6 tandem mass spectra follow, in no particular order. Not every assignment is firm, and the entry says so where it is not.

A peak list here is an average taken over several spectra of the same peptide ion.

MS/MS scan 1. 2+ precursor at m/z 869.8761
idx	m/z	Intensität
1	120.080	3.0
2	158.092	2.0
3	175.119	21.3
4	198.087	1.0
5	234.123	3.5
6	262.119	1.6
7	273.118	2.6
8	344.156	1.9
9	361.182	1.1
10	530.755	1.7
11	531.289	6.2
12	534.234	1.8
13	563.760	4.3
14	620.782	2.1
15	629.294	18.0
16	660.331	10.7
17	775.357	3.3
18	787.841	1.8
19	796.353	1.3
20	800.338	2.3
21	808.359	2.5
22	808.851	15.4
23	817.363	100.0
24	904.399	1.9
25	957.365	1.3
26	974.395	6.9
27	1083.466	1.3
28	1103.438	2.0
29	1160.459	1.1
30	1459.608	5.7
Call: NFDNM(+57.02)REDEGLADR
Estimated confidence: 80%
Not ruled out: NFD(+57.02)NMREDEGLADR (10%); (+57.02)-NFDNMREDEGLADR (10%)
Marked peaks under the best match:
120.080,immonium F
158.092,y1-NH3
175.119,y1
234.123,a2
262.119,b2
273.118,y2-NH3
344.156,y3-NH3
361.182,y3
530.755,y9²⁺
531.289,y5
660.331,y6
775.357,y7
904.399,y8

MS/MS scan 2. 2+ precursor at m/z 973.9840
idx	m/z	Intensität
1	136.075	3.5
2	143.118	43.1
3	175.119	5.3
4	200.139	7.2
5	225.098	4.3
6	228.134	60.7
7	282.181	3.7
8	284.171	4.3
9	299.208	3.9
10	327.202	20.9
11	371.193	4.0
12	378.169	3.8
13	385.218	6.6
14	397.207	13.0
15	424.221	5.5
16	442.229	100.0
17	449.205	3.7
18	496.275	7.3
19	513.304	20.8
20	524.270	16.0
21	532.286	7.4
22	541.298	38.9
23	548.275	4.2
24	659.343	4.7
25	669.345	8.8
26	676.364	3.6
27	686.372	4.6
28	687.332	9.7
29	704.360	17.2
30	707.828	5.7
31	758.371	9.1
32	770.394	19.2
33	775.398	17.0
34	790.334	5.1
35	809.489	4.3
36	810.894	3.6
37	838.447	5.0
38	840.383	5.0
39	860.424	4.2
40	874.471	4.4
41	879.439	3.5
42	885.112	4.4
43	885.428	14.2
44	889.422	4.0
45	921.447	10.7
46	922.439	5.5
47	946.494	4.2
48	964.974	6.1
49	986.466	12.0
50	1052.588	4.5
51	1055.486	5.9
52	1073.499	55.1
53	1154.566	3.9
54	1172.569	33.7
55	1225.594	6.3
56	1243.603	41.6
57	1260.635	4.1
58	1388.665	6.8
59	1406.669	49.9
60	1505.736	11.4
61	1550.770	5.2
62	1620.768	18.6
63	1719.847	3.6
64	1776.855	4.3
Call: (+57.02)-LGVDVYAVSTDTHFTHK
Estimated confidence: 99%
Not ruled out: none
Elemental formula: C87H131N23O28 | Backbone bonds with an ion: 15 of 16
Marked peaks:
136.075,immonium Y
143.118,a1
200.139,a2
228.134,b2
284.171,y2
299.208,a3
327.202,b3
371.193,int(GVDV)
378.169,int(DVY)
385.218,y3
424.221,b4-H2O
442.229,b4
449.205,int(DVYA)
513.304,a5
532.286,y4
541.298,b5
669.345,y5
676.364,a6
704.360,b6
770.394,y6
775.398,b7
860.424,y15²⁺
874.471,b8
885.428,y7
964.974,p-H2O²⁺
986.466,y8
1055.486,y9-H2O
1073.499,y9
1154.566,y10-H2O
1172.569,y10
1225.594,y11-H2O
1243.603,y11
1388.665,y12-H2O
1406.669,y12
1505.736,y13
1620.768,y14
1719.847,y15
1776.855,y16

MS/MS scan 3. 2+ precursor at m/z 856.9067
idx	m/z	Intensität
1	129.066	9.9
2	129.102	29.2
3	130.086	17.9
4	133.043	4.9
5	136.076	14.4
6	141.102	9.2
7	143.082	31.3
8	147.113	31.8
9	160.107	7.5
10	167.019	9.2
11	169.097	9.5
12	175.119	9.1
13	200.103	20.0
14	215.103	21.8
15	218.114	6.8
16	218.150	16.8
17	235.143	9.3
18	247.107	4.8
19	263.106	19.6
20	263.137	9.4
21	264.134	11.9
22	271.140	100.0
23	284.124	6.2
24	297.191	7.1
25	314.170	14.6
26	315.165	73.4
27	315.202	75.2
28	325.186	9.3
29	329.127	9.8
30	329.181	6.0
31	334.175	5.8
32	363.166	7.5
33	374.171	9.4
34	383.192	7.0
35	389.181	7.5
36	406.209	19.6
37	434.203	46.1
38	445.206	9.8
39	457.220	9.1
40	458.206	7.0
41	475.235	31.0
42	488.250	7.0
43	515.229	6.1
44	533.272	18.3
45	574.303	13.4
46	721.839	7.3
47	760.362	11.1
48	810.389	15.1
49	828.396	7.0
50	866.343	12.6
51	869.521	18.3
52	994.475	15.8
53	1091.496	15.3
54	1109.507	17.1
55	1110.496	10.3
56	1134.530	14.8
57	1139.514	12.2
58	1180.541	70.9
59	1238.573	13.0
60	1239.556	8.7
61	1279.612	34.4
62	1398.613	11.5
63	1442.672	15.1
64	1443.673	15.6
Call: AAQYVAS(+27.99)HPGEVC(+57.02)PAK
Estimated confidence: 99%
Not ruled out: none
Elemental formula: C74H113N21O24S | Backbone bonds with an ion: 12 of 15
Marked peaks:
129.102,y1-H2O
130.086,y1-NH3
133.043,immonium C(cam)
136.076,immonium Y
141.102,int(PA-CO)
143.082,b2
147.113,y1
169.097,int(PA)
200.103,int(AQ)
218.150,y2
235.143,int(YV-CO)
263.137,int(YV)
271.140,b3
284.124,int(PGE)
297.191,y3-H2O
315.202,y3
329.127,int(C(+57.02)PA)
334.175,int(YVA)
363.166,int(AQY)
383.192,int(PGEV)
406.209,a4
434.203,b4
457.220,y4-H2O
458.206,y4-NH3
475.235,y4
533.272,b5
574.303,y5
721.839,y13²⁺
760.362,y7
994.475,y9
1091.496,y10-H2O
1109.507,y10
1110.496,y10+i
1139.514,b11
1180.541,y11
1238.573,b12
1239.556,b12+i
1279.612,y12
1398.613,b13
1442.672,y13
1443.673,y13+i

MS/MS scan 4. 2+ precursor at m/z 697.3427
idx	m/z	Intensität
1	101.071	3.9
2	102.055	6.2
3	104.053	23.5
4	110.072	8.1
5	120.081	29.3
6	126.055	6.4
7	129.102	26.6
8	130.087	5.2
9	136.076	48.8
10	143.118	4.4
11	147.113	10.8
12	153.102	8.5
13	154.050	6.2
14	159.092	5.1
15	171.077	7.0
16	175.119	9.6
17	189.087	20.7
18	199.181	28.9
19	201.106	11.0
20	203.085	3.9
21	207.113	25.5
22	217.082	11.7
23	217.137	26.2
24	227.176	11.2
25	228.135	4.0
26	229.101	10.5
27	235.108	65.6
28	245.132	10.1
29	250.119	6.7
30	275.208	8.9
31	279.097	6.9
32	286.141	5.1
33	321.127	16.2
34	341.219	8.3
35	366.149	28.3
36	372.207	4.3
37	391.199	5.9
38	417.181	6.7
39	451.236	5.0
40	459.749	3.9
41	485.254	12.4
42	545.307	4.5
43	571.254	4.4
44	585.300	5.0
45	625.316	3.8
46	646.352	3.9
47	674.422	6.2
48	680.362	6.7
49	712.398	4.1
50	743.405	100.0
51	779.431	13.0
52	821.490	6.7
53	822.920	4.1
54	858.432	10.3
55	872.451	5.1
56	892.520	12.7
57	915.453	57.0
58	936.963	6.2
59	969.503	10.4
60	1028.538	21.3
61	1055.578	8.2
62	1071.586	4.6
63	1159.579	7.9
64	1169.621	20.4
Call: YAMIGDPTGALT(+27.99)R
Estimated confidence: 90%
Not ruled out: YAMIGDPT(+27.99)GALTR (5%)
Elemental formula: C60H96N16O20S | Backbone bonds with an ion: 8 of 12
Marked peaks under the best match:
104.053,immonium M
136.076,immonium Y
175.119,y1
203.085,int(AM)
207.113,a2
217.137,int(MI-CO)
235.108,b2
245.132,int(MI)
286.141,int(IGD)
366.149,b3
372.207,y7²⁺
417.181,int(MIGD)
545.307,y5
646.352,y6
743.405,y7
858.432,y8
915.453,y9
1028.538,y10
1159.579,y11

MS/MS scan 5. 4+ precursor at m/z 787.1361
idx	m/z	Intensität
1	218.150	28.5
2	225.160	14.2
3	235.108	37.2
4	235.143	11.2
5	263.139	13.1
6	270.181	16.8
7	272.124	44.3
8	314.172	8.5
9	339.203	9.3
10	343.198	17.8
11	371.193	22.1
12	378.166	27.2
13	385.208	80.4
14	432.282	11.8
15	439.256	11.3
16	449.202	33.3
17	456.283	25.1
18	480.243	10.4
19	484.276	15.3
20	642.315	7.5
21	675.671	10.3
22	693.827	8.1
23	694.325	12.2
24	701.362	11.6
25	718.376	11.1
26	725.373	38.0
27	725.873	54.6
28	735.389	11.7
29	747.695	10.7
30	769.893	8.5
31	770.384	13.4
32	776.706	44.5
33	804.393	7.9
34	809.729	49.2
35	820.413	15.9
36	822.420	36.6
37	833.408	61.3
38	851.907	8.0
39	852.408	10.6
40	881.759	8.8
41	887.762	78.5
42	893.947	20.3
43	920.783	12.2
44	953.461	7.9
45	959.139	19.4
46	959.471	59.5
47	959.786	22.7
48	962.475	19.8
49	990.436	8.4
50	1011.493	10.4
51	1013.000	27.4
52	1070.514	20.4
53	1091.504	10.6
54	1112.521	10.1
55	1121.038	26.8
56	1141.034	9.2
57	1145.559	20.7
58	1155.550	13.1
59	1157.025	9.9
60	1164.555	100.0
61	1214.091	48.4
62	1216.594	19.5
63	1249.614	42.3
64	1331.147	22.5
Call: LGVDVYAVSTDTHFTHK(+58.01)AWHSSSETIAK
Estimated confidence: 99%
Not ruled out: none
Elemental formula: C140H209N37O46 | Backbone bonds with an ion: 14 of 27
Marked peaks:
218.150,y2
270.181,b3
272.124,int(GVD)
314.172,int(VDV)
371.193,int(GVDV)
378.166,int(DVY)
385.208,b4
432.282,y4
449.202,int(DVYA)
456.283,a5
480.243,y9²⁺
484.276,b5
642.315,y16³⁺
718.376,b7
735.389,y7
770.384,y13²⁺
804.393,b21³⁺
822.420,y8
1011.493,y27³⁺
1112.521,y19-H2O²⁺
1145.559,y10
1216.594,y11

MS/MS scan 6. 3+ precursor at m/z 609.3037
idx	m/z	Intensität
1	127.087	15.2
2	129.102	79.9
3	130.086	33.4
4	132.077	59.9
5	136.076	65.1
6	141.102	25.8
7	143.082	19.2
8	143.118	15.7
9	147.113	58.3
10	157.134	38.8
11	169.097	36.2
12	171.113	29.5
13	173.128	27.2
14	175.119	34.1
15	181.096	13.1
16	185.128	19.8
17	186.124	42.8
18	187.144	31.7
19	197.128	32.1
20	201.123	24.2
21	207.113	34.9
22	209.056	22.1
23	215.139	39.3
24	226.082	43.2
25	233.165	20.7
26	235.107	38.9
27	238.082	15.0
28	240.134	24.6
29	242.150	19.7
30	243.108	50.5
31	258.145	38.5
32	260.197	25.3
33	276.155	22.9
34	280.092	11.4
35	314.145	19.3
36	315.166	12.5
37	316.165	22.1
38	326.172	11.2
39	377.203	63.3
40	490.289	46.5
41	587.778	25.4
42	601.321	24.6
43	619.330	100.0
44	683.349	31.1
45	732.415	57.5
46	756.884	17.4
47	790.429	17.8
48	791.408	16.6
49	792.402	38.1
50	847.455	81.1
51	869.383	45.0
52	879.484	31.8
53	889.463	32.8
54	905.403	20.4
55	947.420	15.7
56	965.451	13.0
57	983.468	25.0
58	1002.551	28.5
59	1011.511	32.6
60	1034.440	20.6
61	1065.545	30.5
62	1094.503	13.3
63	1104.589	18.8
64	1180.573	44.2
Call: NQAFK(+58.01)NGEFIEITEK
Estimated confidence: 99%
Not ruled out: none
Elemental formula: C81H124N20O28 | Backbone bonds with an ion: 11 of 14
Marked peaks:
129.102,y1-H2O
130.086,y1-NH3
147.113,y1
187.144,int(IT-CO)
197.128,int(IT-H2O)
215.139,int(IT)
226.082,b2-NH3
243.108,b2
258.145,y2-H2O
276.155,y2
314.145,b3
377.203,y3
490.289,y4
601.321,y5-H2O
619.330,y5
683.349,y11²⁺
732.415,y6
756.884,y12²⁺
792.402,y13²⁺
879.484,y7
947.420,b8
1065.545,y9

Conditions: The sample derives from Escherichia coli. Which fragmentation method? HCD.